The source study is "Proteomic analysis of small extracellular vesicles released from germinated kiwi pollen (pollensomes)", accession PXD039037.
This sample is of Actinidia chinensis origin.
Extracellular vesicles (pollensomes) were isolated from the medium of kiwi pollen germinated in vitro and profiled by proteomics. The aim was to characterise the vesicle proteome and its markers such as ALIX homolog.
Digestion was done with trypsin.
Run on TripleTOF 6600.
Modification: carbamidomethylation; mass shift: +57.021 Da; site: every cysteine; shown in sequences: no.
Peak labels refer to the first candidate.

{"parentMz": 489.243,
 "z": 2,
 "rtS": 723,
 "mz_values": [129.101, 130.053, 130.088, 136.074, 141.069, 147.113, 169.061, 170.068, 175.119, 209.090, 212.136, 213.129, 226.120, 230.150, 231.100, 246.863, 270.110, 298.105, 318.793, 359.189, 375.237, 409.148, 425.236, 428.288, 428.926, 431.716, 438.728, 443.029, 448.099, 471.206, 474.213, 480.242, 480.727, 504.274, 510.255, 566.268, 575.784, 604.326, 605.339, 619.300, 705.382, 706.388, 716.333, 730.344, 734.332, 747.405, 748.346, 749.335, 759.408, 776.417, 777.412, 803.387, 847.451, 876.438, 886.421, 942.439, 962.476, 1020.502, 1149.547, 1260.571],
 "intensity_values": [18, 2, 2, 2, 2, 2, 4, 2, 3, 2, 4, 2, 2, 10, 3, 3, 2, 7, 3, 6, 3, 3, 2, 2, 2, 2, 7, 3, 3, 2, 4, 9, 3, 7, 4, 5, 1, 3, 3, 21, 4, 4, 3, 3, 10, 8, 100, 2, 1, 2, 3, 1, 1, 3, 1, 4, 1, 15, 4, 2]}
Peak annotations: y1 +R = 175.119, y3 +LS = 375.237, y4 +E = 504.274, y5 +D = 619.300, y6 +E = 748.346, y7 +K = 876.438, y7^2 = 438.728, b2 +TK = 230.150, b3 +E = 359.189, b4 +D = 474.213, b6 +EL = 716.333, b7 +S = 803.387, y6-18 = 730.344, b2-18 = 212.136, precursor-18^2 = 480.242, precursor-17^2 = 480.727
Proposed peptides: {"TKEDELSR": "90%"}
PTMs: none
Monoisotopic mass: 976.4825 Da
Intensity explained: 55%
Backbone bonds with an ion: 7 of 7
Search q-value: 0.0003
Order not shown by the fragments: none